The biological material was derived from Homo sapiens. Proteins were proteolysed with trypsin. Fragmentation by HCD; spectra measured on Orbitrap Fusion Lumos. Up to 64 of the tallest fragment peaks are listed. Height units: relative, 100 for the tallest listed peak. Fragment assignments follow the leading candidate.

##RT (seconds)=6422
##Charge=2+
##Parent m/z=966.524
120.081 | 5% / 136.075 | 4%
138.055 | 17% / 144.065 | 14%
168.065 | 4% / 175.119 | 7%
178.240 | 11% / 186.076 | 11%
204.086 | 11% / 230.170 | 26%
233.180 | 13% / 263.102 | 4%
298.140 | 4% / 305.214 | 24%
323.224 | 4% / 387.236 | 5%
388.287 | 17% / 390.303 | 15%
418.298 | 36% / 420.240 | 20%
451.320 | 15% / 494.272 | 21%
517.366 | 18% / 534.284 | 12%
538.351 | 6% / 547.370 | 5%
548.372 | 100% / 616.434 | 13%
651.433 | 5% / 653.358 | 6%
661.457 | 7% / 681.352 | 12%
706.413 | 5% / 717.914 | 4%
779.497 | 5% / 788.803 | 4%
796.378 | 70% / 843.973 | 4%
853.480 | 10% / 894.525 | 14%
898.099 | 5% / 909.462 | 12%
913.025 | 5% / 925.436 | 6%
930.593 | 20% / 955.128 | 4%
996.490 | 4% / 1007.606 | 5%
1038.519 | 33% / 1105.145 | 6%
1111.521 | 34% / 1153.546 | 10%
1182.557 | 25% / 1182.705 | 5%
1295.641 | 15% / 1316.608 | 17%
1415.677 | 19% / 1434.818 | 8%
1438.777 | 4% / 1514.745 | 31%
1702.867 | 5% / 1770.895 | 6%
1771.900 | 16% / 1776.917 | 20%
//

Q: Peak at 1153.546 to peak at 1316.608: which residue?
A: Gap: 163.062 | Match: tyrosine (Y) | Residue mass: 163.063

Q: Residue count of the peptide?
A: 14 residues long.

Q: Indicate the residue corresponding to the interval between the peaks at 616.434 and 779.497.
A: A gap of 163.063 fits tyrosine (Y), residue mass 163.063.

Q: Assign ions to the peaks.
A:
y1 +R 175.12
y4 +TFA 494.27
y8 925.44
y9 +I 1038.52
y10 +D 1153.55
y11 +Y 1316.61
y12 +V 1415.68
y13 +V 1514.75
b1 +[TMTpro]-I 418.30
b2 +V 517.37
b3 +V 616.43
b4 +Y 779.50
b5 +D 894.53
b6 +I 1007.61
b10 1438.78
a1 390.30
imm F 120.08
imm Y 136.08
whole tag 305.21

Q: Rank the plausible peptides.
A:
1. [TMTpro]-IVVYDITNTDTFAR (0.99)

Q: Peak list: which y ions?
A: y1, y4, y8, y9, y10, y11, y12 and y13.

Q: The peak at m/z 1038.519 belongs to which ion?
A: The signal at m/z 1038.519 corresponds to y9, namely the last 9 residues (ITNTDTFAR), charge 1+.